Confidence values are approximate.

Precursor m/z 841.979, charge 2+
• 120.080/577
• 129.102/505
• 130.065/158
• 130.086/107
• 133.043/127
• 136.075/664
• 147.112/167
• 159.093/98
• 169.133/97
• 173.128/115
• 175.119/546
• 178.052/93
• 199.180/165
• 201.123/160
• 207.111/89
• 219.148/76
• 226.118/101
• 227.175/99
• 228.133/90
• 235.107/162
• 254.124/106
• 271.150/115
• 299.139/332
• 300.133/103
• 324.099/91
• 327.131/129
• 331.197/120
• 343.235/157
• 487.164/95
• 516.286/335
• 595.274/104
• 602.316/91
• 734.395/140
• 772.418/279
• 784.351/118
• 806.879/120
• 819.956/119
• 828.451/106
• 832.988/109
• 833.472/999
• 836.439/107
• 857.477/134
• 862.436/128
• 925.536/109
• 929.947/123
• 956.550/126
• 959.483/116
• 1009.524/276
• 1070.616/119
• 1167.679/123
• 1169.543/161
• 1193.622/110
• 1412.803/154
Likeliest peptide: NRQ(deam)TIIVVLENVQR [toss-up, 55%]; or another sequence or form [toss-up, 45%]
Neutral mass: 1681.943 Da
Labelled peaks: 175.119 y1, 516.286 y4, 857.477 y7, 956.550 y8, 1412.803 y12, 271.150 b2, 925.536 b8, 1167.679 b10, 254.124 b2-NH3, 833.472 precursor-NH3++

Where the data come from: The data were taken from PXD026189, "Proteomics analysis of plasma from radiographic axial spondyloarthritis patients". The sample analysed here came from Homo sapiens. Experimental condition: material: depleted plasma; time: baseline; treatment: none (pre-treatment); clinical group: axial spondyloarthritis, responder. Protease for the digest: trypsin. Acquired on Q Exactive HF.